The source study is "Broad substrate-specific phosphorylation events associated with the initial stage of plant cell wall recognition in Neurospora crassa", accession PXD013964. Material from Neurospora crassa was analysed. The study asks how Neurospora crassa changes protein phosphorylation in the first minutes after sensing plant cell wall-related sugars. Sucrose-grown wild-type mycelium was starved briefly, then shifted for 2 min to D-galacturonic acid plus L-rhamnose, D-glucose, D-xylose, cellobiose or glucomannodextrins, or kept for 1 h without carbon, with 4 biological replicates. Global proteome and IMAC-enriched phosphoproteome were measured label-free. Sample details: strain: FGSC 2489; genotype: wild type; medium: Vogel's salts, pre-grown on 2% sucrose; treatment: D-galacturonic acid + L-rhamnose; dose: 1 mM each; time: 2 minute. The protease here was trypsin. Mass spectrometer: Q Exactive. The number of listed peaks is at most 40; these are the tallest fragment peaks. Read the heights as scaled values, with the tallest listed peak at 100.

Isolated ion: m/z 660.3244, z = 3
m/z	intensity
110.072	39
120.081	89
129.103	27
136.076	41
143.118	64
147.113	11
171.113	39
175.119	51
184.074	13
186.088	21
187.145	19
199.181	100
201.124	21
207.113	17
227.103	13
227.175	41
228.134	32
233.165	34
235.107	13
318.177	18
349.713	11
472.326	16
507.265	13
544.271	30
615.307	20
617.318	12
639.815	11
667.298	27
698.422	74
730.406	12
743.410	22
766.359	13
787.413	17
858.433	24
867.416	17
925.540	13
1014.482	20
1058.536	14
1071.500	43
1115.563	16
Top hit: LILNMADHGFTVC[+57.0215]AFNR
Estimated confidence: near certain
Not ruled out: nothing close
Theoretical neutral mass: 1977.9553 Da; Error: -2.0 ppm; Explained intensity: 45%; Bonds covered: 8 of 16; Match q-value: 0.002; Taxon: Neurospora crassa; Precursor neutral mass: 1977.951 Da; Termini: one end was not made by the enzyme
Fragment ions: 175.119 = y1, 507.265 = y4, 667.298 = y5, 766.359 = y6, 867.416 = y7, 1014.482 = y8, 1071.500 = y9, 227.175 = b2, 199.181 = a2, 201.124 = internal TV, 228.134 = internal LN, 110.072 = H immonium, 120.081 = F immonium